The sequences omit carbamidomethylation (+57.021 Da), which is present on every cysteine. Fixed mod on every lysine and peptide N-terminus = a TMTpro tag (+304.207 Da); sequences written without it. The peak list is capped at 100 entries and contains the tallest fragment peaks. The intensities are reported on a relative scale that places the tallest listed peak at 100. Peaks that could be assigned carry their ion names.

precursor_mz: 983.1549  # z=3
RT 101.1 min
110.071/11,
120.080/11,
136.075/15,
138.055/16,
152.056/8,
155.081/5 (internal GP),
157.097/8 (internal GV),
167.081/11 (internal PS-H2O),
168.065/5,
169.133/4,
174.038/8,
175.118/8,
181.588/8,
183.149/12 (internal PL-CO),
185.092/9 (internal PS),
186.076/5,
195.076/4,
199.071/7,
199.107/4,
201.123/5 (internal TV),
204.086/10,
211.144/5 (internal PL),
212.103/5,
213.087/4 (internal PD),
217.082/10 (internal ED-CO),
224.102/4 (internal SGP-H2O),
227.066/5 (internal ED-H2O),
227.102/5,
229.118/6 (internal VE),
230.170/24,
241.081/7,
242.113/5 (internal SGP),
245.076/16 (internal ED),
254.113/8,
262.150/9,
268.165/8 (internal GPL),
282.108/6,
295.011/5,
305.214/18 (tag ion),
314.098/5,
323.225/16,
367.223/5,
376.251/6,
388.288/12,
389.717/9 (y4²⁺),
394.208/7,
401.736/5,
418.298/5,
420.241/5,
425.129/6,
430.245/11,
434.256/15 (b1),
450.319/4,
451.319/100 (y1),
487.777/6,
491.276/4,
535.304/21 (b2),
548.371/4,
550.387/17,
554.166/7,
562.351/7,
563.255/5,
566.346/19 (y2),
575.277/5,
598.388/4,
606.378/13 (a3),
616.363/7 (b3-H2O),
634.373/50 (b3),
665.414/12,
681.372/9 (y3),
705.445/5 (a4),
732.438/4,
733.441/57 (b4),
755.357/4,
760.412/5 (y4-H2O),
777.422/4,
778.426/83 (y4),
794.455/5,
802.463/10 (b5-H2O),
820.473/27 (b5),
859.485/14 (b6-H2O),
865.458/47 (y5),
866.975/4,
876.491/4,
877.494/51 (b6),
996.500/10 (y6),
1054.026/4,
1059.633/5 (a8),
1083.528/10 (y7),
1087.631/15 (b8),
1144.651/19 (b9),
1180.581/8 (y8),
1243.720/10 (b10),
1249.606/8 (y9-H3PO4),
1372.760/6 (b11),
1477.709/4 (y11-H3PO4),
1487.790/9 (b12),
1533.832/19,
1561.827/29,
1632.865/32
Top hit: ETVVSGPLGVEDIS(+79.97)PSMSPDDK
Certainty: 99%
Mods: phosphorylation on S14
Elemental formula: C111[13C]14H206N25[15N]4O47PS
Mass error: -0.1 ppm
Intensity explained: 63%
Order taken from the database: P7-L8, I13-S14

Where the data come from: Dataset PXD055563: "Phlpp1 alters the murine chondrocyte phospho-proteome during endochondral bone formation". Sample species: Mus musculus. Sample details: material: chondrocytes; extract: phosphopeptide enriched (Fe-NTA); fraction: 02. Protein digestion was performed with trypsin. The data come from Orbitrap Fusion Lumos.